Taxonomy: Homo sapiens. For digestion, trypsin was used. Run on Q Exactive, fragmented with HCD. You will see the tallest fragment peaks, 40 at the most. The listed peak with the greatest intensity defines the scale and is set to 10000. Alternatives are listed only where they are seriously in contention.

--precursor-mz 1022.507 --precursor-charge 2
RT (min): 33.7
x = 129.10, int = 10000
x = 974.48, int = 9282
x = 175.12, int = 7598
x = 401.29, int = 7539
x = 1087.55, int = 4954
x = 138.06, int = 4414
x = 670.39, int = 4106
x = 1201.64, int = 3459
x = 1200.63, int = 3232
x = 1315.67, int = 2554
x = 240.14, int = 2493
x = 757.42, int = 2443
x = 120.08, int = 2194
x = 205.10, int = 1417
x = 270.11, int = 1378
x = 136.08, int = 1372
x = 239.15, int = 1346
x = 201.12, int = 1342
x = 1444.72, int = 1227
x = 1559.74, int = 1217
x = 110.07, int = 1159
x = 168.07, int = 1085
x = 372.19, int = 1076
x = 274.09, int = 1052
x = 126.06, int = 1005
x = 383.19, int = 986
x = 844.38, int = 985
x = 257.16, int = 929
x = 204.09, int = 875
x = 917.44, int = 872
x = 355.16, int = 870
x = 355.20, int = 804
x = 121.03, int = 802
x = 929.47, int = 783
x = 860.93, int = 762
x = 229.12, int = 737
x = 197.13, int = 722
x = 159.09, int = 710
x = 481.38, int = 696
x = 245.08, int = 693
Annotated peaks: 175.12 is y1 | 401.29 is y3 | 670.39 is y6 | 757.42 is y7 | 974.48 is y9 | 1087.55 is y10 | 1200.63 is y11 | 1315.67 is y12 | 1444.72 is y13 | 1559.74 is y14 | 257.16 is b2 | 372.19 is b3 | 844.38 is b7 | 239.15 is b2-H2O | 240.14 is b2-NH3 | 355.16 is b3-NH3 | 201.12 is internal-DL-CO | 229.12 is internal-DL | 245.08 is internal-DE | 270.11 is internal-PGD | 383.19 is internal-PGDL | 1201.64 is y11 13C
Plausible peptides:
* KQDLDEDLLGC(cam)SPGDLLR, very strong
Modified residues: carbamidomethylation on C11
Molecular formula: C85H142N24O32S
Monoisotopic mass: 2042.9943 Da
Bonds covered: 12 of 17
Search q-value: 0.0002
From protein: Follistatin-related protein 4 (FSTL4, Q6MZW2)
Residues: 206-223
Measured neutral mass: 2042.999 Da